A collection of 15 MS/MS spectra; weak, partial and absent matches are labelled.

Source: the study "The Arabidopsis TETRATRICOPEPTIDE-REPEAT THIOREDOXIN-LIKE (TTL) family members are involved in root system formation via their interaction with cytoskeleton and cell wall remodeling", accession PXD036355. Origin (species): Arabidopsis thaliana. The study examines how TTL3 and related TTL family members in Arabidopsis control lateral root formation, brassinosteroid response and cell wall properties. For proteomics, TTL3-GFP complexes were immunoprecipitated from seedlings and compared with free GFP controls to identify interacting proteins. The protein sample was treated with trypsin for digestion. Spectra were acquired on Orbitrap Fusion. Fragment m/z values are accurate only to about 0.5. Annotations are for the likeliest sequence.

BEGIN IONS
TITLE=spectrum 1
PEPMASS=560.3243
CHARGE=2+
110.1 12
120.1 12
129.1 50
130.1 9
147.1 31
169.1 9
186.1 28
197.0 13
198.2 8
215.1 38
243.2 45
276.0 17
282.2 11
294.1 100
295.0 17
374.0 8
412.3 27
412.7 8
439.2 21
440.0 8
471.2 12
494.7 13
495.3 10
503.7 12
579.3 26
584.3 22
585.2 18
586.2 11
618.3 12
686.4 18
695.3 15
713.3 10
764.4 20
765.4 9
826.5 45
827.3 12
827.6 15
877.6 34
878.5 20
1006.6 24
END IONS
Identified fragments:
ion	m/z
y2	294.1
y1-H2O	129.1
b7	826.5
b2	243.2
a2	215.1
y7	877.6
y1	147.1
y5	579.3
y8	1006.6
y7++	439.2
y7 iso1	878.5
y6	764.4
imm F	120.1
y8++	503.7
y6 iso1	765.4
Ranked matches:
1. IELK[+57.0215]GIDFK: 65%
2. IELKGID[+57.0215]FK: 5%
3. something else: 30%
The doubt is over which residue is modified.

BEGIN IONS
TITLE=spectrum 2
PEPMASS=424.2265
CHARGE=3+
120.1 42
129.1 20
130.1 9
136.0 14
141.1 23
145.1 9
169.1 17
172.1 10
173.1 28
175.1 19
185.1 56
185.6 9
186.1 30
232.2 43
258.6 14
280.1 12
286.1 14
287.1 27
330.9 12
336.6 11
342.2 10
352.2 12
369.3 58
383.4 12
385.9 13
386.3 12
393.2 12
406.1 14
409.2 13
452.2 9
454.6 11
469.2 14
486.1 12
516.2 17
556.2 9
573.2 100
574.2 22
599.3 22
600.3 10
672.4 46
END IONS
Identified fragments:
ion	m/z
y5	573.2
y3	369.3
y3++	185.1
y6	672.4
y2	232.2
imm F	120.1
b2	173.1
y5++	287.1
b5	599.3
y5 iso1	574.2
y1	175.1
y4	516.2
b4-NH3	469.2
y7++	393.2
b4 or y8++	486.1
y3-NH3	352.2
y6++	336.6
b5 iso1	600.3
a2	145.1
Ranked matches:
1. DGQK[+57.0215]IVGFHGR: 65%
2. D[+57.0215]GQKIVGFHGR: 5%
3. something else: 30%
The doubt is over which residue is modified.

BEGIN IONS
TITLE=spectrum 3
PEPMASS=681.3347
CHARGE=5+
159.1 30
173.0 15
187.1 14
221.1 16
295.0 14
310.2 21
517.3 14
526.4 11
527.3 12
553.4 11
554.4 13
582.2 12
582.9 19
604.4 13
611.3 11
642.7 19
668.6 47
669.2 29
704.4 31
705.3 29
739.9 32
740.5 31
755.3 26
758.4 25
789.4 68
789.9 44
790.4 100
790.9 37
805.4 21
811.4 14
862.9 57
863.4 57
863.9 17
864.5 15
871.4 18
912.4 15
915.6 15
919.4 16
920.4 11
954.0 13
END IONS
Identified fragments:
ion	m/z
y14++	790.4
b13++	789.4
b14++	862.9
b11++	668.6
y13++	739.9
y12++	704.4
y2	310.2
b16+++	642.7
y7	871.4
b15++	912.4
b16-H2O++	954.0
y14+++	527.3
Ranked matches:
1. DPNEKRDHMVLLEFVTAAGITH[+57.0215]GM[+15.9949]DELYK: 30%
2. something else: 70%

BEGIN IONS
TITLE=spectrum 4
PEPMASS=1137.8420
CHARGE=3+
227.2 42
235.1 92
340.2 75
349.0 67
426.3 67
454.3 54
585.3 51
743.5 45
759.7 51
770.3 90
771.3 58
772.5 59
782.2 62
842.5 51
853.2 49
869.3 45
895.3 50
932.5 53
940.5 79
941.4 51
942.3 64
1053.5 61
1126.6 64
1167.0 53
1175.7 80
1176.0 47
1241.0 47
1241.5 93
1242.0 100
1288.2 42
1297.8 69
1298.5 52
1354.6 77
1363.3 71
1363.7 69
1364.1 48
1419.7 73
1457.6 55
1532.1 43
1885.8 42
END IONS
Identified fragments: nothing assigned
Ranked matches: no confident match

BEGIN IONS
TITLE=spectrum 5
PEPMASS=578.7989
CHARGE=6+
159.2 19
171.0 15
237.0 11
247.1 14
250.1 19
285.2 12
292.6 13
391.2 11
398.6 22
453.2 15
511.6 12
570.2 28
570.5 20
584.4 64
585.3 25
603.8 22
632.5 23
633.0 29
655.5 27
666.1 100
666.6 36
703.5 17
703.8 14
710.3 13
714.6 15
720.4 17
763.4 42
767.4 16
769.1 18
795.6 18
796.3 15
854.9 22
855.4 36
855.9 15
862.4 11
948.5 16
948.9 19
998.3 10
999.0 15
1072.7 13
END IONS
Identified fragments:
ion	m/z
y17+++	666.1
y5	584.4
b7	763.4
y14++	855.4
b12++	655.5
y5 iso1	585.3
y16+++	632.5
y16++	948.5
y7	796.3
y17++	999.0
a3	285.2
b8	862.4
Ranked matches:
1. LKASTDFVGLNYYTSVFSNH[+57.0215]LEKPDPSKPR: 15%
2. LKASTDFVGLNYYTSVFSNHLEK[+57.0215]PDPSKPR: 15%
3. LKASTDFVGLNYYTSVFSNHLE[+57.0215]KPDPSKPR: 5%
4. something else: 65%
The doubt is over which residue is modified.

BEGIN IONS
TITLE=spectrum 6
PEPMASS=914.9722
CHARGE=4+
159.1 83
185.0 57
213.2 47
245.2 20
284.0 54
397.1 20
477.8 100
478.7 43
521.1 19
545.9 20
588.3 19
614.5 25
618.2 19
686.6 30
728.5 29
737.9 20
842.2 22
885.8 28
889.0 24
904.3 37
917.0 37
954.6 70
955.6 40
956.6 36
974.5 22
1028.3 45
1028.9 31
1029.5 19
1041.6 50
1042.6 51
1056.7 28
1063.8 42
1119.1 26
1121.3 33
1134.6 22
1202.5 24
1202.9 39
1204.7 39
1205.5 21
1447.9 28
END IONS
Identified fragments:
ion	m/z
y9++	477.8
imm W	159.1
y9	954.6
y10	1041.6
b2	213.2
y9 iso1	955.6
y11 or b11	1204.7
y20++	1121.3
y7	728.5
y13	1447.9
y19++	1056.7
b15++	842.2
b21++	1134.6
b20+++	737.9
Ranked matches:
1. VLPADPFVIN[+0.9840]HPDEHLVSVEGWYSPEGIIQGIK: 70%
2. something else: 30%

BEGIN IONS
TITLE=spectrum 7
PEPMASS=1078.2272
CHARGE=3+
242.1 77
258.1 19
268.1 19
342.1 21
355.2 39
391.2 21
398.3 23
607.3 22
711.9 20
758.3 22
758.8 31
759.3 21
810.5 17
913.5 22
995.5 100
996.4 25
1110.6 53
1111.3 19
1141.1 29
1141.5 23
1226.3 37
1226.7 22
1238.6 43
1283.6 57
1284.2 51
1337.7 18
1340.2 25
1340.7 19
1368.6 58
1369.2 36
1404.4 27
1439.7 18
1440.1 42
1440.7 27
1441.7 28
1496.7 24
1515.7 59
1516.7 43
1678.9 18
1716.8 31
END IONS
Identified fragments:
ion	m/z
y9	995.5
b2	242.1
y24++	1368.6
y22++	1283.6
y10	1110.6
y11	1238.6
y26++	1440.1
b3	355.2
y21++	1226.3
y19++	1141.1
y25++	1404.4
y23++	1340.2
y9 iso1	996.4
y27++	1496.7
a4	398.3
y12	1337.7
y7	810.5
Ranked matches:
1. IQLAAGIDGIQYVQFDYVKN[+0.9840]GQPEQAPLR: 60%
2. IQLAAGIDGIQYVQFDYVKNGQ[+0.9840]PEQAPLR: 25%
3. something else: 15%
The doubt is over which residue is modified.

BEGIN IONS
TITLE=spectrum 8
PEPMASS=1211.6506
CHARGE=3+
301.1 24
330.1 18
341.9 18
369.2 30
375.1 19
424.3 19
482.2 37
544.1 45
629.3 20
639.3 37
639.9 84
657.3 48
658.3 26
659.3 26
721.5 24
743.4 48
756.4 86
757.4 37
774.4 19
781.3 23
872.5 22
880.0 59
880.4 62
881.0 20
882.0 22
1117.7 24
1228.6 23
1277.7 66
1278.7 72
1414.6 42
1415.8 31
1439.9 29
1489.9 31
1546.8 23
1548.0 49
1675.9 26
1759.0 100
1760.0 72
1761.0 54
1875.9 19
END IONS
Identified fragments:
ion	m/z
y17	1759.0
b7	756.4
y17 iso1	1760.0
y12	1277.7
y17++	880.4
y7	743.4
b6	657.3
b5	544.1
b13	1414.6
b7 iso1	757.4
y12++ or b6-H2O	639.3
y14	1489.9
b13 iso1	1415.8
b6 iso1	658.3
b14++	781.3
b11	1228.6
y15	1546.8
b16-H2O++	872.5
y6-NH3 or a6	629.3
y3	375.1
y15++	774.4
Ranked matches:
1. FSDGHIVPDFIADFISIPN[+0.9840]GVLPPVLKPGVDISR: 65%
2. something else: 35%

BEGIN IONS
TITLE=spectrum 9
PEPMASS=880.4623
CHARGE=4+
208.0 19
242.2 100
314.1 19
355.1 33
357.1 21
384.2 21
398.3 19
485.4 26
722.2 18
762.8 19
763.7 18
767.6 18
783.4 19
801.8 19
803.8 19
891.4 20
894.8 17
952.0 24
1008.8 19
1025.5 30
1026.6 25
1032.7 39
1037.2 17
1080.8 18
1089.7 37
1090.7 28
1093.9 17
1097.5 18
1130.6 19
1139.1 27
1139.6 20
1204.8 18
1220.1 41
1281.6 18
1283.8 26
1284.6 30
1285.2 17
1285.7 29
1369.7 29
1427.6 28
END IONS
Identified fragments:
ion	m/z
b2	242.2
y21++	1220.1
b3	355.1
y22++	1284.6
y18++	1025.5
y20++ or b21-H2O++	1139.1
y14++	762.8
a4	398.3
b11 or y19-NH3++	1080.8
y12	1281.6
Ranked matches:
1. IQLAAGIDGIQYVQFDYVKN[+0.9840]GQPEQAPLRGTK: 60%
2. IQLAAGIDGIQYVQFDYVKNGQPEQ[+0.9840]APLRGTK: 20%
3. something else: 20%
The doubt is over which residue is modified.

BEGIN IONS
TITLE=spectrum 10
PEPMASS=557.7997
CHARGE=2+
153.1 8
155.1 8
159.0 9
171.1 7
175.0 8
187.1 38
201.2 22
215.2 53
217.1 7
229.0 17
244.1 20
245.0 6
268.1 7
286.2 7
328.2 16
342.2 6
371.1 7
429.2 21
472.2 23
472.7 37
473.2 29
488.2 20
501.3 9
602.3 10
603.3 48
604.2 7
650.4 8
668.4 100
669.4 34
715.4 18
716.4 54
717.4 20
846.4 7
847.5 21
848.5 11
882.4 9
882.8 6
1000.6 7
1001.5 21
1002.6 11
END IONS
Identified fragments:
ion	m/z
y6	716.4
y5	603.3
y8++	472.7
y9	1001.5
y7	847.5
y6 iso1	717.4
y4	488.2
y9 iso1	1002.6
y7 iso1	848.5
y9++	501.3
b2-H2O	153.1
b3	268.1
b2	171.1
y5 iso1	604.2
a4	371.1
y3-NH3	342.2
Ranked matches:
1. IGPMLN[+0.9840]ELAR: 98%

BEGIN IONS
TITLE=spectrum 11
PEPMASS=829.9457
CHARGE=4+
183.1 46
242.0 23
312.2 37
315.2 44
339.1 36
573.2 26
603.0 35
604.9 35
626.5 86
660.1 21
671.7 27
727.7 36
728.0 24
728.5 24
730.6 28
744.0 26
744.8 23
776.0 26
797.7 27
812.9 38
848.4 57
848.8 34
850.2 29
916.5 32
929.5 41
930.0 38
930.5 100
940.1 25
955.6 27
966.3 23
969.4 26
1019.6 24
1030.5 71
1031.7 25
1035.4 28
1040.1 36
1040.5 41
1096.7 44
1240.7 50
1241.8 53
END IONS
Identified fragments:
ion	m/z
y6	626.5
y10	1030.5
b18++	848.4
y12	1240.7
y3	315.2
y9	929.5
b19++	930.0
b17++	812.9
y7	727.7
y29+++	969.4
y10 iso1	1031.7
b15++	728.0
b2	242.0
Ranked matches:
1. KIIGFHGSAGGNLN[+0.9840]SLGAYFAPLTTTTPLTPAK: 40%
2. KIIGFHGSAGGN[+0.9840]LNSLGAYFAPLTTTTPLTPAK: 35%
3. something else: 25%
The doubt is over which residue is modified.

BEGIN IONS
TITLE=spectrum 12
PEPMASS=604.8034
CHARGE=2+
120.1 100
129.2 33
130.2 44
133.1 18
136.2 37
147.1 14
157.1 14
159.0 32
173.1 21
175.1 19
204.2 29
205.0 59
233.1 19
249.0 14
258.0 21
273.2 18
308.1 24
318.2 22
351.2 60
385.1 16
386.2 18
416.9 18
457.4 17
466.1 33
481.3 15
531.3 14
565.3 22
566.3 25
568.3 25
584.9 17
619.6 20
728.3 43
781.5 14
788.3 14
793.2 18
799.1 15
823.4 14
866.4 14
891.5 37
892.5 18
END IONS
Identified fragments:
ion	m/z
y2	351.2
b2	205.0
y5	728.3
imm Y	136.2
y6	891.5
y3	466.1
y1	204.2
b3	318.2
y4	565.3
y6 iso1	892.5
b4	481.3
y8++	531.3
Ranked matches:
1. FGLYYVDFK[+57.0215]: 40%
2. FGLYYVD[+57.0215]FK: 10%
3. something else: 50%
The doubt is over which residue is modified.

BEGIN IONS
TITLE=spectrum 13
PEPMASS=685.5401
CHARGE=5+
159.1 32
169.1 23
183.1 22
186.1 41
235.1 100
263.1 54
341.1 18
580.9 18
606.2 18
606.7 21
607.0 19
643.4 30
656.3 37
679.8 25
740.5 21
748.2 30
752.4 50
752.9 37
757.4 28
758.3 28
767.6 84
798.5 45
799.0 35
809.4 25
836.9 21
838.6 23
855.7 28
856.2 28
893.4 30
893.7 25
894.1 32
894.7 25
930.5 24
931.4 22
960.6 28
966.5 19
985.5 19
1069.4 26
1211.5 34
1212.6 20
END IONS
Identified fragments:
ion	m/z
a2	235.1
b2	263.1
y21+++	798.5
y2-H2O	186.1
y6	656.3
y11	1211.5
y24+++	893.4
y7	757.4
y11 iso1	1212.6
y9	985.5
y3	341.1
Ranked matches:
1. VYVGQAQDGISAVKFVYDK[+57.0215]SPEEVTGEEHGK: 15%
2. VYVGQAQDGISAVK[+57.0215]FVYDKSPEEVTGEEHGK: 10%
3. VYVGQAQDGISAVKFVYD[+57.0215]KSPEEVTGEEHGK: 5%
4. something else: 70%
The doubt is over which residue is modified.

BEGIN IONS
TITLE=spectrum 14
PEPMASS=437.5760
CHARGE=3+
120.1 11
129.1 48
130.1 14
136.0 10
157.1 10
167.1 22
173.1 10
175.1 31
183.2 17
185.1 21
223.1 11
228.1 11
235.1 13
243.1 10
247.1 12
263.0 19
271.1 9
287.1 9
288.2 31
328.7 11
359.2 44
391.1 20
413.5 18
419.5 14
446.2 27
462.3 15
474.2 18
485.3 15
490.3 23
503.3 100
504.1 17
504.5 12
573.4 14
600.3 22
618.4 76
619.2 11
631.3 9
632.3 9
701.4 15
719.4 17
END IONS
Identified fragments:
ion	m/z
y5	503.3
y6	618.4
y3	359.2
y2	288.2
y1	175.1
y4	446.2
b4	490.3
y7	719.4
a4	462.3
y5-H2O	485.3
b5-H2O	573.4
b2	228.1
y6 iso1	619.2
imm Y	136.0
y1-H2O	157.1
y2-NH3	271.1
Ranked matches:
1. KVYVTTDGSAIR via the M+1 peak: 99%

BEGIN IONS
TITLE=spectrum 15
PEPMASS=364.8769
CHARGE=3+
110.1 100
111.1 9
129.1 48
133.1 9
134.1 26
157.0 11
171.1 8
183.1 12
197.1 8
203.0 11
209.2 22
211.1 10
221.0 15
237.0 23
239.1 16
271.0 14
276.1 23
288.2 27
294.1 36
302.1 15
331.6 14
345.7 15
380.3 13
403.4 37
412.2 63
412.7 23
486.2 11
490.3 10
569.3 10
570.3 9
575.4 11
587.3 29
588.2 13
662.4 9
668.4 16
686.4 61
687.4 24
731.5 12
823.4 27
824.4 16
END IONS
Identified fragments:
ion	m/z
imm H	110.1
y7++	412.2
y6	686.4
y7-H2O++	403.4
y5++	294.1
y5	587.3
y7	823.4
y1	134.1
y6 iso1	687.4
y7 iso1	824.4
y2	221.0
b6++	331.6
b7++	380.3
y5 iso1	588.2
y2-H2O	203.0
y5-H2O	569.3
y9++	490.3
b6	662.4
b2	171.1
Ranked matches:
1. IGVHVRPLSN[+0.9840]: 99%